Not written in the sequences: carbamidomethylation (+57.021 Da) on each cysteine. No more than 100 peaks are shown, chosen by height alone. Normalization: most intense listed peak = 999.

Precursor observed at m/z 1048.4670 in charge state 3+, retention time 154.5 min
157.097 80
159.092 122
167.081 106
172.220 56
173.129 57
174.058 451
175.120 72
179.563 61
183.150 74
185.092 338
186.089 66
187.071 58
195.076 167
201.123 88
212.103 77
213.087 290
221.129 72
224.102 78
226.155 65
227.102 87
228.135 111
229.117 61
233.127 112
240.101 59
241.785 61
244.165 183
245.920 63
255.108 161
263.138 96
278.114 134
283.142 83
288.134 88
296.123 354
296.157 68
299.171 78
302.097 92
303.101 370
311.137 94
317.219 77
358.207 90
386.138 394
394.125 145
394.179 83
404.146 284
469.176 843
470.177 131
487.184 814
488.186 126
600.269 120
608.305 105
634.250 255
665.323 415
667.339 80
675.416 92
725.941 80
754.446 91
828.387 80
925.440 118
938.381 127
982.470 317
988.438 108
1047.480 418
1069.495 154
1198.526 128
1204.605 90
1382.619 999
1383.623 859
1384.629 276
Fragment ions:
157.097	PS-CO internal
167.081	PS-H2O internal
174.058	b1
185.092	PS internal
186.089	NA internal
187.071	DA internal
212.103	NP internal
226.155	y2-H2O
228.135	LN internal
244.165	y2
283.142	FY-CO internal
299.171	ALN internal
302.097	DDA internal
303.101	b2
311.137	FY internal
358.207	y3
386.138	b3-H2O
394.125	YDD internal
404.146	b3
487.184	b4-H2O
488.186	b4-H2O iso1
608.305	y5
634.250	b5-H2O
665.323	y6
828.387	y7
925.440	y8
982.470	y9
1069.495	y10
1198.526	y11
1382.619	y13
1383.623	y13 iso1
1384.629	y13 iso2
Proposed sequence: (ac)-METTFYDDALNASFLPSESGPYGYSNPK
How sure: 90%
Could also be: nothing close
Modifications: acetylation on the N-terminus
Error: +1.2 ppm
Bond coverage: 13 of 27
Protein match: Transcription factor Jun (JUN, P05412)
Organism: Homo sapiens
Precursor neutral mass: 3142.379 Da

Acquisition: The biological material was derived from Homo sapiens. Proteins were proteolysed with trypsin. Method used for fragmentation: HCD.